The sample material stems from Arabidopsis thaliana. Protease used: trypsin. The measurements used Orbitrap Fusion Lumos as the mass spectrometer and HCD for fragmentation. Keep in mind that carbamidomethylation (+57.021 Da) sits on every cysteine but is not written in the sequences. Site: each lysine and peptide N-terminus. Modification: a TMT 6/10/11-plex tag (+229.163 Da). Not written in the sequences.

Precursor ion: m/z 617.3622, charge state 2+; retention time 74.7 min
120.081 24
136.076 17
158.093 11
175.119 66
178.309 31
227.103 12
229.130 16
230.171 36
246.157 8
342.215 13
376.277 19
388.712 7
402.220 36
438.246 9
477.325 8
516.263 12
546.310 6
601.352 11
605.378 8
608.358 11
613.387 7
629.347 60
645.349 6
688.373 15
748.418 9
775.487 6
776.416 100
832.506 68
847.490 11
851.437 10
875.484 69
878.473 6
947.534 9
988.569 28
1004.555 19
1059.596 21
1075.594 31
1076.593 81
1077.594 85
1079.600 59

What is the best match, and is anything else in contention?
  GDGGLFVLAR	99%

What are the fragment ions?
175.119 -> y1, 246.157 -> y2, 605.378 -> y5, 775.487 -> y7, 832.506 -> y8, 947.534 -> y9, 402.220 -> b2, 516.263 -> b4, 629.347 -> b5, 776.416 -> b6, 875.484 -> b7, 988.569 -> b8, 158.093 -> y1-17, 229.130 -> y2-17, 342.215 -> y3-17, 601.352 -> a5, 748.418 -> a6, 847.490 -> a7, 608.358 -> parent-18^2, 120.081 -> immonium F, 230.171 -> intact tag

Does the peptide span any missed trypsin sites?
No missed cleavages.

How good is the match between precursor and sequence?
The computed m/z is 617.3613; the error is therefore +1.5 ppm.

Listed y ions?
y1, y2, y5, y7, y8 and y9.

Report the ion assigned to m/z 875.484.
m/z 875.484 is labelled b7, which refers to the first 7 residues (GDGGLFV), charge 1+.